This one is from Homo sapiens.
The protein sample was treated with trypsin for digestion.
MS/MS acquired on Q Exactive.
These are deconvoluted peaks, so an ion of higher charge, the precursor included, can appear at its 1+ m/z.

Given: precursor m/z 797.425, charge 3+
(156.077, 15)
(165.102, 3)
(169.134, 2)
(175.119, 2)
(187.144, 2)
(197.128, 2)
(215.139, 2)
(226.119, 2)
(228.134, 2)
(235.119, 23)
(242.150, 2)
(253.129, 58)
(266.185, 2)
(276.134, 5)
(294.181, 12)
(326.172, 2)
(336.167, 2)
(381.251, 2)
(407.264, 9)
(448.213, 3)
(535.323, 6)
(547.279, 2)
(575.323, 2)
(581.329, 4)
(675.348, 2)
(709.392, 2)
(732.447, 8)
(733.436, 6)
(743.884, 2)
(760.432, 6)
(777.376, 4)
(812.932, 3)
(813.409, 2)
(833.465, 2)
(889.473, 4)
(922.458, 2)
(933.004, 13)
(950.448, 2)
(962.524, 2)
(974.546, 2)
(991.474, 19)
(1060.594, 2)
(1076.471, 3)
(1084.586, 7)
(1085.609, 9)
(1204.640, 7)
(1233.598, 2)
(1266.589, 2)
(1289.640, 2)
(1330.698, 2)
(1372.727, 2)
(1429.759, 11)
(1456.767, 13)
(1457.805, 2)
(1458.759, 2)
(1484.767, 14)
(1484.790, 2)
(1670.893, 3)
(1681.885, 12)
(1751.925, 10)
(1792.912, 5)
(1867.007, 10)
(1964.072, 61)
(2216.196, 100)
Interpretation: SSPPVLQGPAPAGFSQHPGLLVPH - probable, 90%
Mods: none
Formula: C110H168N30O30
Calculated monoisotopic mass: 2389.2543 Da
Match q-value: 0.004
Organism: Homo sapiens
Neutral mass: 2389.253 Da
Annotation: y_1 at 156.077, PV-CO internal at 169.134, PV internal at 197.128, GPA internal at 226.119, y_2-H2O at 235.119, LQ internal at 242.150, y_2 at 253.129, AGF internal at 276.134, PPV internal at 294.181, PGLL internal at 381.251, PPVL internal at 407.264, PPVLQ internal at 535.323, b_6 at 581.329, b_7 at 709.392, y_7 at 732.447, y_16^2 at 812.932, y_10 at 1084.586, y_14 at 1456.767, y_17 at 1681.885, y_18-NH3 at 1792.912, y_22 at 2216.196